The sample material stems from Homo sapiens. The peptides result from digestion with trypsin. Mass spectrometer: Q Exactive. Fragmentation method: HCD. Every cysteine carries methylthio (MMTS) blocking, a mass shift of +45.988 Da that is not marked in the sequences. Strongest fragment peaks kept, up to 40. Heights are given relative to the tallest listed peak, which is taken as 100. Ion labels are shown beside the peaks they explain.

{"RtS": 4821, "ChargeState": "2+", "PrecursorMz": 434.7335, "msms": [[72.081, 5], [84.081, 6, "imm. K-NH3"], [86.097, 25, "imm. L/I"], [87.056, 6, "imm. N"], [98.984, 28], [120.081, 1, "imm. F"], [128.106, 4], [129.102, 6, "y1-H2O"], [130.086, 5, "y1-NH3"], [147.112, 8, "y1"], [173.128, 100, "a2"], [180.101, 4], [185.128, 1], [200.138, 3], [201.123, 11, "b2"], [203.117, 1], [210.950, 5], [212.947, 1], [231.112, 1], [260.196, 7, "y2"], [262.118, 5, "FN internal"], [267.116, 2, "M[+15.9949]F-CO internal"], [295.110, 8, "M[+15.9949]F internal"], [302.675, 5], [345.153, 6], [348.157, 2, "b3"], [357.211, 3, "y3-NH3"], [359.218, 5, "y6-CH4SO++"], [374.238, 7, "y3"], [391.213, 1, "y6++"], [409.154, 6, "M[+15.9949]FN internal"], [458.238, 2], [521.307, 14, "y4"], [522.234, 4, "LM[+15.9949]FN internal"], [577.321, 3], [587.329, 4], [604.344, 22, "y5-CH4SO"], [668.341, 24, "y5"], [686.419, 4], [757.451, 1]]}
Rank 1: SLM[+15.9949]FNLK (fairly confident) / SIM[+15.9949]FNLK (doubtful)
Mass error: +0.0 ppm
Matched intensity: 78%
Order taken from the database: none